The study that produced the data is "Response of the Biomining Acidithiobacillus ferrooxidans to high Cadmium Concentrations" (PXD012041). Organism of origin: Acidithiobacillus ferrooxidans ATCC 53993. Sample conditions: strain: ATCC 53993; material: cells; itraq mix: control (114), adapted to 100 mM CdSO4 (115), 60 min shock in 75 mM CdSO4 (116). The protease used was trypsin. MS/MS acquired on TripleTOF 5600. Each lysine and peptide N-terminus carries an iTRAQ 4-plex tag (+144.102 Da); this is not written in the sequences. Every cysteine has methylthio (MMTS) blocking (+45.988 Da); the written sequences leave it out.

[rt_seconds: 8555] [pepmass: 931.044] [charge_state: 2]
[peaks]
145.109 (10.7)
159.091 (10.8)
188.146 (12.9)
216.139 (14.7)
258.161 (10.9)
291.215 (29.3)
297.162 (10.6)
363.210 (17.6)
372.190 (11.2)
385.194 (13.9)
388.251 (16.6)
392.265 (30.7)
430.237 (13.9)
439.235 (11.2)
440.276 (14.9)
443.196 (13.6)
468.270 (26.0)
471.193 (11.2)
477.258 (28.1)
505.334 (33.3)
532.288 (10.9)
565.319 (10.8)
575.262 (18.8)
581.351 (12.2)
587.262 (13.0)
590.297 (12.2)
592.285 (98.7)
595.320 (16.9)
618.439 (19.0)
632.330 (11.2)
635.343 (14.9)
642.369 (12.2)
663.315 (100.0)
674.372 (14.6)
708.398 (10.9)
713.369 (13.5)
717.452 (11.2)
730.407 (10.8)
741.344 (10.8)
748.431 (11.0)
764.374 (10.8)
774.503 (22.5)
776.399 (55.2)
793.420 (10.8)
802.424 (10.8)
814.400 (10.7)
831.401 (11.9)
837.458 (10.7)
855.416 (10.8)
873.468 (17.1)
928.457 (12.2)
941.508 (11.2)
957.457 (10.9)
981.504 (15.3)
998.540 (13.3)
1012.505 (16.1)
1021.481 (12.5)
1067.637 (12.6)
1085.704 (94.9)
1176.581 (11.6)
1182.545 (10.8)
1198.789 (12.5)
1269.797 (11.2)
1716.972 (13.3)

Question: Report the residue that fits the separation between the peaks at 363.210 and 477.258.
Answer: The match is asparagine (N): gap 114.048, residue mass 114.043.

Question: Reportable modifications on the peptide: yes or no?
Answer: Modifications to report: none.

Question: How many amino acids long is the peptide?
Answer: 15 residues in total.

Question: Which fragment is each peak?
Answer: 145.109: intact tag, 291.215: y1, 363.210: b2, 392.265: y2, 477.258: b3, 575.262: b4-NH3, 592.285: b4, 618.439: y4, 663.315: b5, 776.399: b6, 873.468: b7, 1085.704: y9, 1198.789: y10

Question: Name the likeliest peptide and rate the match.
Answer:
1. AFNDALPLTGVILTK: 0.99